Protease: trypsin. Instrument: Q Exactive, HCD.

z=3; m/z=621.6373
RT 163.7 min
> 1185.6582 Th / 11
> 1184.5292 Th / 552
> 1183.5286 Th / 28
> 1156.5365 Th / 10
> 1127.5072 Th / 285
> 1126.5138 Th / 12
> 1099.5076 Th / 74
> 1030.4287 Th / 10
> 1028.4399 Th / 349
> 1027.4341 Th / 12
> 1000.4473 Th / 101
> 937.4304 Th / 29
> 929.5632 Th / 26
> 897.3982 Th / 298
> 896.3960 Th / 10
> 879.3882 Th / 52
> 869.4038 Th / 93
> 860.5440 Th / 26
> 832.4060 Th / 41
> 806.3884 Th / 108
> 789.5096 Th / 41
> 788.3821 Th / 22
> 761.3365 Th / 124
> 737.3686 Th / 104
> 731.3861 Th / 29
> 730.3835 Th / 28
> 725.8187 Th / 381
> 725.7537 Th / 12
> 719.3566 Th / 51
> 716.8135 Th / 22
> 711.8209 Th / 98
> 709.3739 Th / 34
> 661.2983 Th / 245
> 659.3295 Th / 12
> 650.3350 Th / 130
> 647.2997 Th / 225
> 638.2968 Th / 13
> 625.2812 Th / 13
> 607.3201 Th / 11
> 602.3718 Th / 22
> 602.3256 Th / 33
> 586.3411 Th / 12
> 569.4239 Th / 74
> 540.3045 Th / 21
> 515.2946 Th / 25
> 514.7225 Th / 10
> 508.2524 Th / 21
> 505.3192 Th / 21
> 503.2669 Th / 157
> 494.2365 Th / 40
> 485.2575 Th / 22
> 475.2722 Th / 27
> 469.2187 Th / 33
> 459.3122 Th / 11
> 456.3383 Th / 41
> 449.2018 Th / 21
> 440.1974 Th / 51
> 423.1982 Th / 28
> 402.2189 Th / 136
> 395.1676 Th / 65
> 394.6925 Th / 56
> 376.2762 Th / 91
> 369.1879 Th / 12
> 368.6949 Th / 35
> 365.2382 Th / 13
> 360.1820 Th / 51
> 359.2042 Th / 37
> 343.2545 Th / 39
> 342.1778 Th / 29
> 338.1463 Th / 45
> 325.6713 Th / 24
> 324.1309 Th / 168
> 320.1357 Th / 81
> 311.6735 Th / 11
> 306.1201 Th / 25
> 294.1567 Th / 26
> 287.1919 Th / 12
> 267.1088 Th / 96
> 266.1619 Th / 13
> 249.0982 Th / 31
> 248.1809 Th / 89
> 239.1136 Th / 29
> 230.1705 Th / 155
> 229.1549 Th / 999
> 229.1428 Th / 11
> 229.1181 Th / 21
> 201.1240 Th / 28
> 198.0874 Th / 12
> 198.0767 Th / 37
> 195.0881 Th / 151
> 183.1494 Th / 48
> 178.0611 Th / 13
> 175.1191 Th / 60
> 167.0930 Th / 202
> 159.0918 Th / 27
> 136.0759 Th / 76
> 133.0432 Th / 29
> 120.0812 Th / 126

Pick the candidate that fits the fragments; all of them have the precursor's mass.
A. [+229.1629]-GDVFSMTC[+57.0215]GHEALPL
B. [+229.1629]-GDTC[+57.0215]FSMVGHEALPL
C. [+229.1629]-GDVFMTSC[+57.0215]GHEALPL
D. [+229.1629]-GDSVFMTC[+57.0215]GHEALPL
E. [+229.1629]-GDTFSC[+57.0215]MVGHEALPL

It's E: [+229.1629]-GDTFSC[+57.0215]MVGHEALPL. b and y ions matched in the spectrum: 8 for A, 11 for B, 8 for C, 9 for D and 13 for E.

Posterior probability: 99%
Explained peaks:
imm(F)	120.0812
imm(C(cam))	133.0432
GH-28 internal	167.0930
GH internal	195.0881
y2	229.1549
intact tag	230.1705
HE-28 internal	239.1136
HE-18 internal	249.0982
HE internal	267.1088
b1	287.1919
VGH internal	294.1567
GHE-18 internal	306.1201
HEA-18 internal	320.1357
GHE internal	324.1309
HEA internal	338.1463
GHEA internal	395.1676
b2	402.2189
VGHE internal	423.1982
a3	475.2722
b3-18	485.2575
b3	503.2669
b4	650.3350
b10^2	661.2983
a5	709.3739
b11-18^2	716.8135
b5-18	719.3566
b11^2	725.8187
b5	737.3686
b12^2	761.3365
a6	869.4038
b6-18	879.3882
b6	897.3982
a7	1000.4473
b7	1028.4399
a8	1099.5076
b8	1127.5072
a9	1156.5365
b9	1184.5292